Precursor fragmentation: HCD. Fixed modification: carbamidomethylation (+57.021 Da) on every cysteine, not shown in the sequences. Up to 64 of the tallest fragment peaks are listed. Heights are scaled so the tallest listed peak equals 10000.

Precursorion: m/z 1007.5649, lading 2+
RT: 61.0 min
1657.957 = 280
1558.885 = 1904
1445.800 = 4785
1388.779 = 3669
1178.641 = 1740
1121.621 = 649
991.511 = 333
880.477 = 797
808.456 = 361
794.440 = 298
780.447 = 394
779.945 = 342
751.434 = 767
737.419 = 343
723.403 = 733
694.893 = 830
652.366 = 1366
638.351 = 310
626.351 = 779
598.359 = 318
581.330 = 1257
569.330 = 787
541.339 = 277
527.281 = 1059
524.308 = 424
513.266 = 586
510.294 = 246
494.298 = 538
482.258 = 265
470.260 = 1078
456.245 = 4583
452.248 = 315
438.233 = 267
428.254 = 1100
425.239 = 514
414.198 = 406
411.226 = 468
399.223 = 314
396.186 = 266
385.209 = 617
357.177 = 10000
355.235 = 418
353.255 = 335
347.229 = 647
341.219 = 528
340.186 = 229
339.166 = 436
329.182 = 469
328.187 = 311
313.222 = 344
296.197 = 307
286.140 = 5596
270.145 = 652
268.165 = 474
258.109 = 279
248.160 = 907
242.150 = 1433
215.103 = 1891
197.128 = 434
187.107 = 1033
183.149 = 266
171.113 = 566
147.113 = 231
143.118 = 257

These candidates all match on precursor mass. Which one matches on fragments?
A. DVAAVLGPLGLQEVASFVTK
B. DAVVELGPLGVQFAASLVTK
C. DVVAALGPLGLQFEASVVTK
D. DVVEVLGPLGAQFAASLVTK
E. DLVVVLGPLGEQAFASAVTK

A, sequence DVAAVLGPLGLQEVASFVTK. Matched b and y ions stand at 23 for A, 6 for B, 17 for C, 5 for D and 6 for E.

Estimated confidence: 99%
Fragment annotation:
143.118: internal VA-CO
147.113: y1
171.113: internal VA
187.107: a2
215.103: b2
242.150: internal LQ
248.160: y2
258.109: internal QE
268.165: internal LGP
286.140: b3
329.182: a4
339.166: b4-H2O
341.219: internal VAAV
347.229: y3
355.235: internal AAVL
357.177: b4
428.254: a5
438.233: b5-H2O
456.245: b5
470.260: internal LQEV
494.298: y4
569.330: b6
581.330: y5
598.359: a7
626.351: b7
638.351: internal PLGLQE
652.366: y6
694.893: y13(2+)
723.403: b8
751.434: y7
779.945: y15(2+)
780.447: y15(2+) 13C
880.477: y8
991.511: y9-NH3
1121.621: y10
1178.641: y11
1388.779: y13
1445.800: y14
1558.885: y15
1657.957: y16